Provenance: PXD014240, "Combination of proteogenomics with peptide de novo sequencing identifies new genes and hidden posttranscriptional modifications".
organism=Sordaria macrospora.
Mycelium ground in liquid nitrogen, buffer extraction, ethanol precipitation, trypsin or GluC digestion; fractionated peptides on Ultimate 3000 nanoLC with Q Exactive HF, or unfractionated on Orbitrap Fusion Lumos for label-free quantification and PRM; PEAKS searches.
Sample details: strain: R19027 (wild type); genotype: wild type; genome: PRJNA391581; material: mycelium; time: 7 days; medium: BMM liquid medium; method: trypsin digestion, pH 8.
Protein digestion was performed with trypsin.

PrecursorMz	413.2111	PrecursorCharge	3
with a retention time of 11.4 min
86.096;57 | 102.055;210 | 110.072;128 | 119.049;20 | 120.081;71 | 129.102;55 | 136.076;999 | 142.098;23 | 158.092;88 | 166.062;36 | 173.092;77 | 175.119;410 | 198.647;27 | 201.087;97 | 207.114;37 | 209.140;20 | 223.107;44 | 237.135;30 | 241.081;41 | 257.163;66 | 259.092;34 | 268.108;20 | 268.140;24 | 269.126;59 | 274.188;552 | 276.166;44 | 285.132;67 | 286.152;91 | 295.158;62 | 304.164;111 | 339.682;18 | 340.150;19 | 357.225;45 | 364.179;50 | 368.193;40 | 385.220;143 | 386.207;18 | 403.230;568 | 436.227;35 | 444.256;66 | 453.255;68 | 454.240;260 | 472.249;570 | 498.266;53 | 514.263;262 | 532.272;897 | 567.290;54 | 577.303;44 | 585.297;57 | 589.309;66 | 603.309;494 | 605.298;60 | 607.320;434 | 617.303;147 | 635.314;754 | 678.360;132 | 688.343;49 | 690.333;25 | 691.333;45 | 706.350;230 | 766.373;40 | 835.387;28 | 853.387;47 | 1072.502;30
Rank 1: ERVSYAEEVR, 0.99
Theoretical neutral mass: 1236.6099 Da | Protein: CENP-V/GFA domain-containing protein (SMACR_06832, A0A8S8ZPA1) | Protein positions: 379-388 | Precursor neutral mass: 1236.611 Da
Ion assignments:
102.055 → a1
136.076 → imm(Y)
158.092 → y1-NH3
173.092 → internal-AE-CO
175.119 → y1
201.087 → internal-AE
241.081 → internal-EE-H2O
257.163 → y2-NH3
259.092 → internal-EE
268.140 → b2-H2O
269.126 → b2-NH3
274.188 → y2
286.152 → b2
357.225 → a3
368.193 → b3-NH3
385.220 → b3
386.207 → y3-NH3
403.230 → y3
444.256 → a4
454.240 → b4-H2O
472.249 → b4
514.263 → y4-H2O
532.272 → y4
585.297 → y5-H2O
603.309 → y5
607.320 → a5
617.303 → b5-H2O
635.314 → b5
678.360 → a6
688.343 → b6-H2O
706.350 → b6
766.373 → y6
835.387 → b7